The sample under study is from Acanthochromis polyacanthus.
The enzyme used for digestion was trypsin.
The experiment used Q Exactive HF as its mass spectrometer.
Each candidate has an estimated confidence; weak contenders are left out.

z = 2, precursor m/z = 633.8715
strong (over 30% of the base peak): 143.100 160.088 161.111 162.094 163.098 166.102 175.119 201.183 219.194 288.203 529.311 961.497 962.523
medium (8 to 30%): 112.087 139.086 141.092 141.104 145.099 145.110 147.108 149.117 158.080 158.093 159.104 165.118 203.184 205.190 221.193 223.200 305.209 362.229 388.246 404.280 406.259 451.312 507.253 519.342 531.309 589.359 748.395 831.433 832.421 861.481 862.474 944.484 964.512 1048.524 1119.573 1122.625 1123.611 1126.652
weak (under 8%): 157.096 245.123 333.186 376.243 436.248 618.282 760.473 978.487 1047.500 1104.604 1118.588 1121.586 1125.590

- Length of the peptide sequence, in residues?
  Peptide length = 9 residues.

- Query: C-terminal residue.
  Arginine, written R.

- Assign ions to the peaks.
  Imm-R-17	112.087
y1-17	158.093
y1	175.119
y2-17	245.123
cleaved tag	305.209
y3	333.186
b1	406.259
y5	507.253
b2	519.342
y6-17	618.282
y7	748.395
b4	760.473
y8	861.481

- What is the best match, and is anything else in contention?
  [iTRAQ8plex]-TLLQSSASR
Match confidence: near certain, 99%
Other possibilities: -

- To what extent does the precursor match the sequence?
  The expected m/z is 633.8696, making the error +3.0 ppm.

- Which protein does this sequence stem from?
  Proliferation-associated 2G4, a (A0A3Q1F8X3), residues 354 to 362.

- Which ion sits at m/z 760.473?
  The peak at m/z 760.473 is the ion b4, which here means the first 4 residues (TLLQ), charge 1+.